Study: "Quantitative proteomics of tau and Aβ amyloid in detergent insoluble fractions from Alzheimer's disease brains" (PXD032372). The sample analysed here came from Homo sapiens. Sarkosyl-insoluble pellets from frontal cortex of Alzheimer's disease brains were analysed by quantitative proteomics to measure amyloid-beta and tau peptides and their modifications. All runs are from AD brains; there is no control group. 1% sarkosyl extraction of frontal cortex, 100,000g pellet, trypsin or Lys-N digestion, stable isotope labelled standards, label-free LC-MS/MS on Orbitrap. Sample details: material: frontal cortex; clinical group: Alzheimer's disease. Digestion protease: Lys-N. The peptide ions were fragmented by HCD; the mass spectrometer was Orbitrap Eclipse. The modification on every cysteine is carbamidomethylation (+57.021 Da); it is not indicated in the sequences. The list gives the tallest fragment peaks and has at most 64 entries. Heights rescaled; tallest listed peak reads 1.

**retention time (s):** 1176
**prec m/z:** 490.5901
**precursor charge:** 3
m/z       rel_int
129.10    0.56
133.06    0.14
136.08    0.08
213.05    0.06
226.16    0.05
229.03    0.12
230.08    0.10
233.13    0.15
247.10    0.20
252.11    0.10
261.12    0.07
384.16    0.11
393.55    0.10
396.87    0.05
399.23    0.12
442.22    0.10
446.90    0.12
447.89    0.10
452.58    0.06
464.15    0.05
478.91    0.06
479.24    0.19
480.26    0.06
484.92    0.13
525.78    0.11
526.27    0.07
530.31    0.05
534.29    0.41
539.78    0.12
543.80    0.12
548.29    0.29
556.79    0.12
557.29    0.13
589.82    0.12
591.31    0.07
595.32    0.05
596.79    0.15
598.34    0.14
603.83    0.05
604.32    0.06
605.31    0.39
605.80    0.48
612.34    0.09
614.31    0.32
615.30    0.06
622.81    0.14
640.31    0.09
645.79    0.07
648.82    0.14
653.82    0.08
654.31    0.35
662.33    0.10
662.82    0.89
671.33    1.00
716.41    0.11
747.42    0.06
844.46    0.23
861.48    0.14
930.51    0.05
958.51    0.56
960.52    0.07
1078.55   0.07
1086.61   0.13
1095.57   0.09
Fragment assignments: 671.33: y11++ | 662.82: y11-NH3++ | 614.31: y10-NH3++ | 247.10: y2 | 479.24: VQNH internal | 133.06: y1 | 622.81: y10++ | 484.92: parent-NH3+++ | 1086.61: b9 | 543.80: b9++ | 384.16: y3 | 716.41: PYLRSV internal | 230.08: y2-NH3 | 447.89: y11+++ | 662.33: y11-H2O++ | 612.34: b10++ | 136.08: imm Y | 604.32: b10-NH3++ iso1 | 603.83: b10-NH3++ | 226.16: b2 | 530.31: PYLR internal
Putative peptide: KPYLRSVQNHNN (90%)
Elemental formula: C63H100N22O19
Monoisotopic mass: 1468.7535 Da
Precursor error: -3.4 ppm
Explained intensity: 39%
Bond coverage: 5 of 11
Protein match: Clathrin heavy chain 1 (CLTC, Q00610)
Order taken from the database: Y3-N9